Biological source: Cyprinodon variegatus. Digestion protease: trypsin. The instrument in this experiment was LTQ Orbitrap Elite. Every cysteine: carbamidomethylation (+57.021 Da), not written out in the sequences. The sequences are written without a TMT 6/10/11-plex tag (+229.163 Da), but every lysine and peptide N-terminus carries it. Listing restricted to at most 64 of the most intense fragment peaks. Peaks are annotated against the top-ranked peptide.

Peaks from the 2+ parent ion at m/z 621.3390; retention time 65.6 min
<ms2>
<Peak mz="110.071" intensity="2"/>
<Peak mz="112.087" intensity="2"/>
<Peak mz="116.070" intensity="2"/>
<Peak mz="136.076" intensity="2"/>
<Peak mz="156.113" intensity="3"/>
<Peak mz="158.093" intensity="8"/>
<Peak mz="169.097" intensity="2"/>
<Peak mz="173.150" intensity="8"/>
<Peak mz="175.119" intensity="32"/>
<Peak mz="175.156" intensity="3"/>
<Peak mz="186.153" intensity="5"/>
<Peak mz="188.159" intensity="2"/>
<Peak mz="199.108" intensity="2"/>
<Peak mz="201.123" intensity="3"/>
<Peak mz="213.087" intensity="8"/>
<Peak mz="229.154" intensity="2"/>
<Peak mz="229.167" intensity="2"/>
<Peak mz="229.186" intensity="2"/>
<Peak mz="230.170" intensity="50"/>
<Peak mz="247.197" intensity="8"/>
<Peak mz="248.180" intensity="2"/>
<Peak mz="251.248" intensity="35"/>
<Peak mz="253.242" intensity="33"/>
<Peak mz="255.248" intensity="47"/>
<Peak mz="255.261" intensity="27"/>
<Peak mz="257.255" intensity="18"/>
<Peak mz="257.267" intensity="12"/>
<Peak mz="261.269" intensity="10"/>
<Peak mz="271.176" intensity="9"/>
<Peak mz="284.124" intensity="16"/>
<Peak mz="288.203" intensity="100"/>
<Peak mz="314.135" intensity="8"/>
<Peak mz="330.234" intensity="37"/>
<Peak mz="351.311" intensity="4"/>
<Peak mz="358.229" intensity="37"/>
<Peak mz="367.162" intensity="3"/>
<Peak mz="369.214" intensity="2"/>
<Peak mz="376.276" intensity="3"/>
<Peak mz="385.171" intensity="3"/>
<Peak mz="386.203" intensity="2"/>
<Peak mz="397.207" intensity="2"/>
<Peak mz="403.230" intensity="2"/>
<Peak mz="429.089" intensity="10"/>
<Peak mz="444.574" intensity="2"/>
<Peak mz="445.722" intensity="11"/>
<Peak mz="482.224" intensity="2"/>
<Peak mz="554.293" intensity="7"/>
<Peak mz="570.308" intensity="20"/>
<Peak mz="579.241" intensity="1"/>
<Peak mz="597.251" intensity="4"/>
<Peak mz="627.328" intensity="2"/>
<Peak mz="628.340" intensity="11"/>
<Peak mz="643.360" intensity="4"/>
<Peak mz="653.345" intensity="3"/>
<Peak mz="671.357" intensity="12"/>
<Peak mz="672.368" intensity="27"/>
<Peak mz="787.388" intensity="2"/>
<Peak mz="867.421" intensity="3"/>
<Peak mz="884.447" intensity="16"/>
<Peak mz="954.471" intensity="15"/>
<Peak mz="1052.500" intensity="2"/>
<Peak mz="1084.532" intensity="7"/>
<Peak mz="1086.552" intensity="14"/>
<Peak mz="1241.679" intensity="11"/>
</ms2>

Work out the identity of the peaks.
y(2): 288.203
intact tag: 230.170
b(1): 358.229
a(1): 330.234
y(1): 175.119
y(6): 672.368
b(3): 570.308
internal-PAD: 284.124
y(8): 884.447
b(7): 954.471
b(4): 671.357
y(2)-NH3: 271.176
internal-PDT: 314.135
y(1)-NH3: 158.093
internal-PD: 213.087
y(5)-NH3: 554.293
a(4): 643.360
internal-PDTPAD: 597.251
internal-DTPA: 385.171
y(8)-NH3: 867.421
b(4)-H2O: 653.345
y(7): 787.388
internal-PA: 169.097
y(3)-NH3: 386.203
internal-TP: 199.108
y(3): 403.230
internal-PADL: 397.207
imm R-NH3: 112.087
internal-PDTPA: 482.224

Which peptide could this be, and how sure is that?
{"QPDTPADLR": "very strong"}

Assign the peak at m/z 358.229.
That peak, m/z 358.229, is b(1): the first residue (Q), charge 1+.

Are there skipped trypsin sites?
No site was missed.

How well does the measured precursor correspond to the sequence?
Since the calculated m/z is 621.3380, the error works out to +1.6 ppm.